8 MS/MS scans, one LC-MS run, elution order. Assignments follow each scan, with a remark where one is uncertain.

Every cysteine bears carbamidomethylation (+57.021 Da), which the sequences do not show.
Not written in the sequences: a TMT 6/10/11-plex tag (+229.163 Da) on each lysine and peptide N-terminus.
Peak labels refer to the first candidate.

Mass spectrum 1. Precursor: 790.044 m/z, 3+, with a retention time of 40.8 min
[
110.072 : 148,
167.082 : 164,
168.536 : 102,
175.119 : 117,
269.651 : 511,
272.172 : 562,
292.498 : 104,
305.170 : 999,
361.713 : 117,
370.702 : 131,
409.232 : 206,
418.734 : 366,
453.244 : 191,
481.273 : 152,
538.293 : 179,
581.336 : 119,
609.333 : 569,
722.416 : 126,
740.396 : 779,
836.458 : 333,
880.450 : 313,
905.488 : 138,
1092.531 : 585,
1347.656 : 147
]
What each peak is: 175.119 [y1 +R], 272.172 [y2 +P], 409.232 [y3 +H], 740.396 [y6 +PPH], 370.702 [y6++], 481.273 [b3 +GGH], 538.293 [b4 +G], 269.651 [b4++], 609.333 [b5 +A], 305.170 [b5++], 722.416 [b6 +I], 361.713 [b6++], 836.458 [b7 +N], 418.734 [b7++], 880.450 [y8-H3PO4], 1092.531 [y10-H3PO4], 1347.656 [y13-H3PO4], 905.488 [b8-H2O], 453.244 [b8-H2O++], 581.336 [a5], 110.072 [imm(H)]
Top candidate: GGHGAINSPSAPDAS[+79.9663]PPHHPR
Estimated probability: 99%
Mods: phosphorylation on S15
Cleavages seen: 9 of 20
Protein: non-specific serine/threonine protein kinase (Lmtk3, A0A3B2WCD2)
Observed mass: 2367.110 Da

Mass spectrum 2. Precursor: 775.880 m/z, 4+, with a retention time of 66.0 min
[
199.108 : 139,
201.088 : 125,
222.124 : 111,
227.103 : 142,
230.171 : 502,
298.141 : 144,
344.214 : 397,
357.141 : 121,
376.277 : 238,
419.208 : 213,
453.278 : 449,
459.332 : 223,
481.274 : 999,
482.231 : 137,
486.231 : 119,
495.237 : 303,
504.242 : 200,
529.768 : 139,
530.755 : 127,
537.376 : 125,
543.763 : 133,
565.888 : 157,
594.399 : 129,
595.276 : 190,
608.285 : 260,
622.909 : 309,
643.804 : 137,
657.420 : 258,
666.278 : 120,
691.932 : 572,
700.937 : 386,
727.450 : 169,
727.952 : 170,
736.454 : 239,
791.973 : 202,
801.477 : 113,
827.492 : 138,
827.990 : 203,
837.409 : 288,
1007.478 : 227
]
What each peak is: 376.277 [y1 +K], 459.332 [y4++ +ALK], 537.376 [y6++ +GV], 565.888 [y7++ +G], 594.399 [y8++ +G], 622.909 [y9++ +G], 344.214 [b1 +N], 481.274 [b2 +H], 837.409 [b6], 419.208 [b6++], 666.278 [b10++], 657.420 [y10-H3PO4++], 700.937 [y11-H3PO4++], 736.454 [y12-H3PO4++], 1007.478 [b8-H3PO4], 504.242 [b8-H3PO4++], 453.278 [a2], 199.108 [internal PE-CO], 201.088 [internal EA], 227.103 [internal PE], 298.141 [internal PEA], 357.141 [internal PGSD], 230.171 [whole tag]
Top candidate: NHPGSDTS[+79.9663]PEAEASS[+79.9663]GGGGVALKK
Estimated probability: 70%
Runners-up: NHPGSDTS[+79.9663]PEAEAS[+79.9663]SGGGGVALKK (prob. 15%); NHPGSDT[+79.9663]SPEAEASS[+79.9663]GGGGVALKK (prob. 10%)
These differ only in where the modification sits.
Protein: Large neutral amino acids transporter small subunit 2 (Slc7a8, Q9QXW9)
Observed mass: 3099.491 Da

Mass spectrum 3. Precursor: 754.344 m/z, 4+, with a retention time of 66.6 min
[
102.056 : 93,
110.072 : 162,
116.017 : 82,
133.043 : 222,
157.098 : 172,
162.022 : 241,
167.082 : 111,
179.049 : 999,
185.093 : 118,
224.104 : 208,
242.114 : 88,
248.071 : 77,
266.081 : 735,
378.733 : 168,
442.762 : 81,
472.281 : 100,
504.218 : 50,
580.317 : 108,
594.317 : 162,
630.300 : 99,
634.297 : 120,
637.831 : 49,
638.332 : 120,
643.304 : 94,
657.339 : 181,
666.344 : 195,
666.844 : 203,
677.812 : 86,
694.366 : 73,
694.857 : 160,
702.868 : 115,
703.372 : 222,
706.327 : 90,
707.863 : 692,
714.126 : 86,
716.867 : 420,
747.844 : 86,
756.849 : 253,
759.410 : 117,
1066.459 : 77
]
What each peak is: 179.049 [y1 +C], 266.081 [y2 +S], 643.304 [b9++], 248.071 [y2-H2O], 1066.459 [y10-CH4SO], 378.733 [b5-H3PO4++], 442.762 [b6-H3PO4++], 594.317 [b9-H3PO4++], 634.297 [b9-H2O++], 637.831 [b10-H3PO4++], 677.812 [b10-H2O++], 666.344 [b11-H3PO4++], 706.327 [b11-H2O++], 716.867 [b12-H3PO4++], 756.849 [b12-H2O++], 157.098 [internal PS-CO], 167.082 [internal PS-H2O], 185.093 [internal PS], 224.104 [internal PSG-H2O], 242.114 [internal PSG], 102.056 [imm(E)], 110.072 [imm(H)], 133.043 [imm(C(cam))], 666.844 [b11-H3PO4++ isotope]
Top candidate: SRTLS[+79.9663]QSSESGTLPSGPPGHTM[+15.9949]EVSC
Estimated probability: 55%
Runners-up: SRT[+79.9663]LSQSSESGTLPSGPPGHTM[+15.9949]EVSC (prob. 15%); S[+79.9663]RTLSQSSESGTLPSGPPGHTM[+15.9949]EVSC (prob. 15%)
These differ only in where the modification sits.
Protein: Protein NDRG2 (Ndrg2, Q9QYG0)
Observed mass: 3013.347 Da

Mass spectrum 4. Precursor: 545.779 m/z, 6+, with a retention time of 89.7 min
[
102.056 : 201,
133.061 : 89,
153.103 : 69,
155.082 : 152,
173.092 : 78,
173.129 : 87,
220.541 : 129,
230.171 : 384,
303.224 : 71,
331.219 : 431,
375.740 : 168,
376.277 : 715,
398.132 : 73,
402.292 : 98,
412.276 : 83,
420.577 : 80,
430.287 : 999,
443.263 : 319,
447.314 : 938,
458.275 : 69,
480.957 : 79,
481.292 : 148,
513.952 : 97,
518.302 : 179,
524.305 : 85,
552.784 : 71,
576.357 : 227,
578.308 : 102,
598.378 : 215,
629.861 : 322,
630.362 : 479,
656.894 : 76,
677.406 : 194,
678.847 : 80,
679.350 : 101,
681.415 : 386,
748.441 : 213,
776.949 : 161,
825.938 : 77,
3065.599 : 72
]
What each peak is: 376.277 [y1 +K], 447.314 [y2 +A], 576.357 [y3 +E], 677.406 [y4 +T], 748.441 [y5 +A], 331.219 [b1 +T], 430.287 [b2 +V], 598.378 [b4 +PA], 412.276 [b2-H2O], 681.415 [b5-H3PO4], 678.847 [b11-H3PO4++], 303.224 [a1], 402.292 [a2], 155.082 [internal AT-H2O], 173.092 [internal AT], 102.056 [imm(E)], 230.171 [whole tag], 679.350 [b11-H3PO4++ isotope]
Top candidate: TVPAT[+79.9663]PPRTGS[+79.9663]PLTVATGNDQAATEAK
Estimated probability: 75%
Runners-up: TVPAT[+79.9663]PPRT[+79.9663]GSPLTVATGNDQAATEAK (prob. 10%)
These differ only in where the modification sits.
Protein: SH3-containing GRB2-like protein 3-interacting protein 1 (Sgip1, Q8VD37)
Observed mass: 3268.630 Da

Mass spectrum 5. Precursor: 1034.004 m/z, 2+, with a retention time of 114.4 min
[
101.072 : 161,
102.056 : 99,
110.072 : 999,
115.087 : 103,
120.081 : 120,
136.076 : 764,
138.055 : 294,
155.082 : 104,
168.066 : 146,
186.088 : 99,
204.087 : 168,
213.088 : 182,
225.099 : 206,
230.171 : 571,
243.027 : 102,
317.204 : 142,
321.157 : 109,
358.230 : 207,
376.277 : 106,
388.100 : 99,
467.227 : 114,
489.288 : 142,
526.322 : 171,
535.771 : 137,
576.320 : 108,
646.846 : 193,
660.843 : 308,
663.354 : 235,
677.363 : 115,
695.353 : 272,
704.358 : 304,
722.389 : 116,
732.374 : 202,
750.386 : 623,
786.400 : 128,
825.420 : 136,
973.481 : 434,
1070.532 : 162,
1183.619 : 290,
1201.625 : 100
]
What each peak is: 786.400 [y7], 317.204 [b1 +S], 489.288 [b3 +AT], 576.320 [b4 +S], 663.354 [b5 +S], 750.386 [b6 +S], 732.374 [b6-H2O], 973.481 [b9-H3PO4], 1070.532 [b10-H3PO4], 1183.619 [b11-H3PO4], 660.843 [b12-H3PO4++], 704.358 [b13-H3PO4++], 825.420 [b15-H3PO4++], 722.389 [a6], 155.082 [internal PG], 225.099 [internal HS], 467.227 [internal HSLE], 677.363 [internal PIHSLE], 102.056 [imm(E)], 110.072 [imm(H)], 230.171 [whole tag]
Top candidate: SATSSSPGS[+79.9663]PIHSLETSL
Estimated probability: 50%
Runners-up: SATSSSPGS[+79.9663]PLHSLETSL (prob. 50%)
These differ only by I and L, which have the same mass.
Observed mass: 2065.993 Da

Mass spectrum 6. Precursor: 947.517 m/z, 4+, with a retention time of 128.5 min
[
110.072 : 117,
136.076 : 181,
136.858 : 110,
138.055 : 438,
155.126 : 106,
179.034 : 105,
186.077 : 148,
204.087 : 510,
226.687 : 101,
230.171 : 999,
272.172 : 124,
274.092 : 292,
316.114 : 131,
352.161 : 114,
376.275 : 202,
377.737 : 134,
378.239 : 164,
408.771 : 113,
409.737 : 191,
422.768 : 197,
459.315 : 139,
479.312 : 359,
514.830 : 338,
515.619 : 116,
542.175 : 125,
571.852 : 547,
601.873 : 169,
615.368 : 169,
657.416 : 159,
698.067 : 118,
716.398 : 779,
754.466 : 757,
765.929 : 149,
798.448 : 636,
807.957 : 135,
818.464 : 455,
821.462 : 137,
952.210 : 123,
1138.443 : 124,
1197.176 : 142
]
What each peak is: 376.275 [y1 +K], 818.464 [y5], 409.737 [y5++], 422.768 [b3++ +KQE], 479.312 [b4++ +L], 514.830 [b5++ +A], 571.852 [b6++ +N], 615.368 [b7++ +S], 716.398 [b9++ +SD], 765.929 [b10++ +V], 459.315 [y2-CH4SO], 657.416 [y4-CH4SO], 754.466 [y5-CH4SO], 377.737 [y5-CH4SO++], 230.171 [whole tag]
Top candidate: KQELANSSDVTLPDRPLS[+79.9663]PPLTAPPTM[+15.9949]K
Estimated probability: 60%
Runners-up: KQELANSSDVTLPDRPLSPPLT[+79.9663]APPTM[+15.9949]K (prob. 20%); KQELANSSDVT[+79.9663]LPDRPLSPPLTAPPTM[+15.9949]K (prob. 10%)
These differ only in where the modification sits.
Protein: Rap1 GTPase-activating protein 2 (Rap1gap2, Q5SVL6)
Observed mass: 3786.039 Da

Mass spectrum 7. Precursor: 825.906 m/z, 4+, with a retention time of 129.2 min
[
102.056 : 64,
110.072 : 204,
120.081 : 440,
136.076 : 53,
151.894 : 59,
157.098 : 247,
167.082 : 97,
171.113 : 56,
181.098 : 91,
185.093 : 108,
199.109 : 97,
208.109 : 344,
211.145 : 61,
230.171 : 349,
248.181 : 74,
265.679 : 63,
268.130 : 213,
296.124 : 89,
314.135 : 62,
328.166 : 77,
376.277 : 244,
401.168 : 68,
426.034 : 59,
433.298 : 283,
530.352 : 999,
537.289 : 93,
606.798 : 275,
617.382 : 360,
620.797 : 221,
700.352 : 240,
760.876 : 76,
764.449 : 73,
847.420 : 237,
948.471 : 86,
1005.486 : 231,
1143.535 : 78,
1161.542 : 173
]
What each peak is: 376.277 [y1 +K], 433.298 [y2 +G], 530.352 [y3 +P], 265.679 [y3++], 617.382 [y4 +S], 764.449 [y5 +F], 537.289 [b3 +GYS], 700.352 [b4 +Y], 847.420 [b5 +F], 948.471 [b6 +T], 1005.486 [b7 +G], 1161.542 [b9-H3PO4], 157.098 [internal SP-CO], 167.082 [internal SP-H2O], 171.113 [internal TP-CO], 181.098 [internal TP-H2O], 185.093 [internal SP], 199.109 [internal TP], 211.145 [internal PL], 296.124 [internal PSE-H2O], 314.135 [internal PSE], 401.168 [internal PSES], 102.056 [imm(E)], 120.081 [imm(F)], 136.076 [imm(Y)], 230.171 [whole tag]
Top candidate: GYSYFTGSS[+79.9663]PPLSPSTPSESPTFSPGK
Estimated probability: 35%
Runners-up: GYSYFTGS[+79.9663]SPPLSPSTPSESPTFSPGK (prob. 15%); GYSYFTGSSPPLSPSTPSES[+79.9663]PTFSPGK (prob. 15%); GYSYFTGSSPPLS[+79.9663]PSTPSESPTFSPGK (prob. 10%)
These differ only in where the modification sits.
Observed mass: 3299.595 Da

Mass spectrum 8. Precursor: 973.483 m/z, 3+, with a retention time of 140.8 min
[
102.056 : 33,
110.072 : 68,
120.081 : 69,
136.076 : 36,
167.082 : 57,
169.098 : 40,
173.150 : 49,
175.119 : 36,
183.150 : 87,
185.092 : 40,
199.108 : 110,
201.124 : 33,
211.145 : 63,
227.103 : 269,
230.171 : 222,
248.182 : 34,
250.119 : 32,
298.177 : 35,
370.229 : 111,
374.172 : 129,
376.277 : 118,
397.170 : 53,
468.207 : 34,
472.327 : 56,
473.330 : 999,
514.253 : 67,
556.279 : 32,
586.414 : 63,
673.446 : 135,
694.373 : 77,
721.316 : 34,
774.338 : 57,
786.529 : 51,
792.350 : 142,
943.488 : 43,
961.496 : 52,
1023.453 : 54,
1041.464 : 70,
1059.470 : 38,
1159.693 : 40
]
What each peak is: 376.277 [y1 +K], 473.330 [y2 +P], 586.414 [y3 +I], 673.446 [y4 +S], 786.529 [y5 +L], 1159.693 [y8 +PEF], 397.170 [b1 +S[+79.9663]], 468.207 [b2 +A], 370.229 [b2-H3PO4], 721.316 [b5-H3PO4], 792.350 [b6-H3PO4], 167.082 [internal PS-H2O], 169.098 [internal AP], 183.150 [internal PL-CO], 185.092 [internal PS], 199.108 [internal TP], 201.124 [internal LS], 211.145 [internal PL], 227.103 [internal PE], 298.177 [internal PLS], 374.172 [internal PEF], 514.253 [internal PLSTD], 102.056 [imm(E)], 120.081 [imm(F)], 230.171 [whole tag]
Top candidate: S[+79.9663]APSS[+79.9663]APSTPLSTDAPEFLSIPK
Estimated probability: 40%
Runners-up: S[+79.9663]APS[+79.9663]SAPSTPLSTDAPEFLSIPK (prob. 25%); S[+79.9663]APSSAPST[+79.9663]PLSTDAPEFLSIPK (prob. 15%)
These differ only in where the modification sits.
Observed mass: 2917.427 Da

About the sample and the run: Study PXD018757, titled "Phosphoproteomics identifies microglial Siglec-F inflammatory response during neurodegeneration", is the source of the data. The sample analysed here came from Mus musculus. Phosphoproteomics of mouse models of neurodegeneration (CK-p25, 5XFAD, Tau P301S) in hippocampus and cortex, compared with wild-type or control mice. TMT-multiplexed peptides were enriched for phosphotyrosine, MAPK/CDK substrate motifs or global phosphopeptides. Conditions of this sample: method: TMT labelled, phosphopeptide enrichment, LC-MS/MS. Digestion: trypsin. The experiment used HCD for fragmentation.